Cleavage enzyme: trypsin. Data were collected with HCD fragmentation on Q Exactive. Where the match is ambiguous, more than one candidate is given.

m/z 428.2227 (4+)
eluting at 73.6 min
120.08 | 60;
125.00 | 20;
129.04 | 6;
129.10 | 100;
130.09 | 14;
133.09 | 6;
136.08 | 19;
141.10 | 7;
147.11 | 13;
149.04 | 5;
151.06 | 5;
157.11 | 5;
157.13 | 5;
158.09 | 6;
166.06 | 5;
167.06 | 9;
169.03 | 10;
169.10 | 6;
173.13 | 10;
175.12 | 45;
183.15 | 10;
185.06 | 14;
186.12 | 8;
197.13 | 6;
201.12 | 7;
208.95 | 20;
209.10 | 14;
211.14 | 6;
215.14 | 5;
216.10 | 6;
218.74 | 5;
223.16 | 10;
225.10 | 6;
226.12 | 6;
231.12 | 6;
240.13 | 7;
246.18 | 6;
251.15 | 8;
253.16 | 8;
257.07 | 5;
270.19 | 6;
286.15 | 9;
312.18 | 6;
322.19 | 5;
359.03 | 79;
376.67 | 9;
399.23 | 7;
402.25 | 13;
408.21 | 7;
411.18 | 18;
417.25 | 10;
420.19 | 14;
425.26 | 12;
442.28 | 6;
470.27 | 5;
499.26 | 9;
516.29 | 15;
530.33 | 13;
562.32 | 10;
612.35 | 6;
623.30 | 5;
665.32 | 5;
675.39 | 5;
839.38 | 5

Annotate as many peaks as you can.
175.12	y1
411.18	b7-H2O++
516.29	y4
420.19	b7++
402.25	y3
376.67	b6++
499.26	y4-NH3
286.15	y2-NH3
408.21	b3
158.09	y1-NH3
612.35	y5-NH3
157.11	y1-H2O
839.38	b7
623.30	b5

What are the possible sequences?
RNHSQESLELNVQR, 99%

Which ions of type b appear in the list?
b3, b5, b6 and b7.